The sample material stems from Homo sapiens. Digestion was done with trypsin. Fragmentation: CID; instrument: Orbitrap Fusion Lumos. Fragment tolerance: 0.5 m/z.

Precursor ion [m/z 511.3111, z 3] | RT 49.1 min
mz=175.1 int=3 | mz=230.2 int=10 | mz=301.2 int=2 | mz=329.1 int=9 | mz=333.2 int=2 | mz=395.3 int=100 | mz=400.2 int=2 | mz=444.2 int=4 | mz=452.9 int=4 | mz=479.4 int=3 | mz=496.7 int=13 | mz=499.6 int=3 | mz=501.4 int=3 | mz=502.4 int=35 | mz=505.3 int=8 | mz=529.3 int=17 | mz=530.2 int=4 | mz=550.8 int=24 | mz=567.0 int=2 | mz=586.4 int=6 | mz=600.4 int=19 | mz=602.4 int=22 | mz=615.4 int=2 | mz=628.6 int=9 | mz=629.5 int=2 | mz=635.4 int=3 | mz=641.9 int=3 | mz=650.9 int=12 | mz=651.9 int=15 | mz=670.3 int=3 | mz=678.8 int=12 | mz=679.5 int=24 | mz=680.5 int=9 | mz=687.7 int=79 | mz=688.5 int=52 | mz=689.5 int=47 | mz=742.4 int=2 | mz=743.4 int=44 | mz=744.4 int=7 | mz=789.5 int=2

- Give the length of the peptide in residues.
  It contains 10 residues.

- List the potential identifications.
  [TMT6plex]-VAEVDK[TMT6plex]VTGR
Match confidence: 0.99
Could also be: none close

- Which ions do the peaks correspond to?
  175.1: y1 | 301.2: a1 | 329.1: b1 | 333.2: y3 | 395.3: y5^2 | 400.2: b2 | 452.9: y6^2 | 501.4: a3 | 502.4: y7^2 | 505.3: p-H2O^3 | 529.3: b3 | 530.2: b3 13C | 550.8: b6^2 | 567.0: y8^2 | 600.4: b7^2 or a4 | 602.4: y9^2 | 641.9: b8-H2O^2 | 650.9: b8^2 | 679.5: b9^2 | 743.4: b5 | 744.4: b5 13C | 789.5: y5